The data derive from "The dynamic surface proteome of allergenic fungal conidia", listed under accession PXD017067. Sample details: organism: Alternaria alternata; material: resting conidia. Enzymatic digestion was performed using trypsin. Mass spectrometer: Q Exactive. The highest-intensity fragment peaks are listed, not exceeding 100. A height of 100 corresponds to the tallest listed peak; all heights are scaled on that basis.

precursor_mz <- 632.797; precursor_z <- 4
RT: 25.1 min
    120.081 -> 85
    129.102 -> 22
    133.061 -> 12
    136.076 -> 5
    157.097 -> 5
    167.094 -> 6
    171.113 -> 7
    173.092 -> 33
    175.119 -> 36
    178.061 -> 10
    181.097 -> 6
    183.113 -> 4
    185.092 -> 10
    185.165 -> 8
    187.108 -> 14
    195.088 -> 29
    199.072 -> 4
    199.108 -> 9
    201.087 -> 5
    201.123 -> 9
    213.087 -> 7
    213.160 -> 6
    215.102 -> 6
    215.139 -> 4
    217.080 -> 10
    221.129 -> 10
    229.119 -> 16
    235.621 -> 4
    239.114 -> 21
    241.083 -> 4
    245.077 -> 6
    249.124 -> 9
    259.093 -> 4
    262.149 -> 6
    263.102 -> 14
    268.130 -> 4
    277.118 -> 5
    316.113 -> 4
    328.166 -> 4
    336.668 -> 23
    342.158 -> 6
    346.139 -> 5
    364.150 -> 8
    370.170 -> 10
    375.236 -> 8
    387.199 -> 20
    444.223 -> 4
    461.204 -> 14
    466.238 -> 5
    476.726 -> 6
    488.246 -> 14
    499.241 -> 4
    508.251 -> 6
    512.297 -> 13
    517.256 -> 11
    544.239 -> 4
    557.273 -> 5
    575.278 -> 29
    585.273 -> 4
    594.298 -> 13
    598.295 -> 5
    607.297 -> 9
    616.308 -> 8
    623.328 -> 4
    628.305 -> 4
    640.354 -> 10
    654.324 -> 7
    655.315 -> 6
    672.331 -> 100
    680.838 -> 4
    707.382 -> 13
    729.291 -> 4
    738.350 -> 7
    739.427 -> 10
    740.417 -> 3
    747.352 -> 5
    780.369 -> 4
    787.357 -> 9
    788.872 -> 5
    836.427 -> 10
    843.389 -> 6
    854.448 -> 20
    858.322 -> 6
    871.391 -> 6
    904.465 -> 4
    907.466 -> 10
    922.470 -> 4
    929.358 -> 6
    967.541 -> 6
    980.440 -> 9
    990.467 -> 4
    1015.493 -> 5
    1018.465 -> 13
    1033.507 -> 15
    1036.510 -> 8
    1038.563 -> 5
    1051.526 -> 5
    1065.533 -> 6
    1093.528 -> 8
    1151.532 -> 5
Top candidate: HTLKDHTAEPTFDTFDPSTPDR
Assignment confidence: confident, 99%
Modified residues: none
Molecular formula: C110H162N30O39
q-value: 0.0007
Neutral mass: 2527.159 Da
Fragment matches: y1 (175.119) | y3 (387.199) | y4 (488.246) | y5 (575.278) | y6 (672.331) | y6++ (336.668) | y7 (787.357) | b2 (239.114) | b8 (904.465) | b9 (1033.507) | b9++ (517.256) | b11++ (616.308) | b13++ (747.352) | y3-NH3 (370.170) | y4-H2O++ (235.621) | y5-H2O (557.273) | y6-H2O (654.324) | b8-NH3++ (444.223) | b9-H2O (1015.493) | b9-H2O++ (508.251) | b11-H2O++ (607.297) | b12-H2O++ (680.838) | b13-H2O++ (738.350) | b14-H2O++ (788.872) | precursor+++ (843.389) | int(PS-CO) (157.097) | int(PT-CO) (171.113) | int(TA) (173.092) | int(PT-H2O) (181.097) | int(PS) (185.092) | int(DT-H2O) (199.072) | int(PT) (199.108) | int(AE) (201.087) | int(DP) (213.087) | int(TL) (215.139) | int(DT) (217.080) | int(TF-CO) (221.129) | int(TF) (249.124) | int(FD) (263.102) | int(TFD-H2O) (346.139) | int(TFD) (364.150) | int(PTFD) (461.204) | imm(F) (120.081)
Probably co-isolated: GHFEEEEAIDVQHLSR/3 at m/z 632.63, with b2 (195.088) | y2 (262.149) | b3 (342.158) | y3 (375.236) | y4 (512.297) | y5 (640.354) | y7 (854.448) | b7 (858.322) | b8 (929.358) | y9 (1038.563)